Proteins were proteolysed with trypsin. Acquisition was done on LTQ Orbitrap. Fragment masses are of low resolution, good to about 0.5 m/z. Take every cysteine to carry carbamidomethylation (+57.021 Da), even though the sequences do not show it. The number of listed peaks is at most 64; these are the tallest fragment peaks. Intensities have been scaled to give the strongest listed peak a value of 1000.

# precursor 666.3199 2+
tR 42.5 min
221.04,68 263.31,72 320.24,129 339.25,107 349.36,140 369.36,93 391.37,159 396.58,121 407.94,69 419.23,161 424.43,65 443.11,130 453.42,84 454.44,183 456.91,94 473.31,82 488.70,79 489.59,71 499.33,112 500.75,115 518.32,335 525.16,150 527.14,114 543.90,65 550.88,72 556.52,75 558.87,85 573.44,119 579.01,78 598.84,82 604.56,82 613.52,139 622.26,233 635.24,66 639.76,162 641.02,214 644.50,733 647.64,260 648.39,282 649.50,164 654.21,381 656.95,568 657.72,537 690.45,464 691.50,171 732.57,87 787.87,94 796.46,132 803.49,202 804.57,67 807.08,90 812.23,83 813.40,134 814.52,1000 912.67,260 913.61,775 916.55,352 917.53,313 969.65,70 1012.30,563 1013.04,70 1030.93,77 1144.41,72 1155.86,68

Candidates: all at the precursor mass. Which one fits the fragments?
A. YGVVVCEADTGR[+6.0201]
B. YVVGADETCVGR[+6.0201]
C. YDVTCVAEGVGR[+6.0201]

A, namely YGVVVCEADTGR[+6.0201].

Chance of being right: 99%
Labelled peaks: {"339.25": "y3", "454.44": "y4", "525.16": "y5", "654.21": "y6", "814.52": "y7", "407.94": "y7++", "913.61": "y8", "1012.30": "y9", "556.52": "y10++", "320.24": "b3", "419.23": "b4", "518.32": "b5", "391.37": "a4", "656.95": "parent-H2O++"}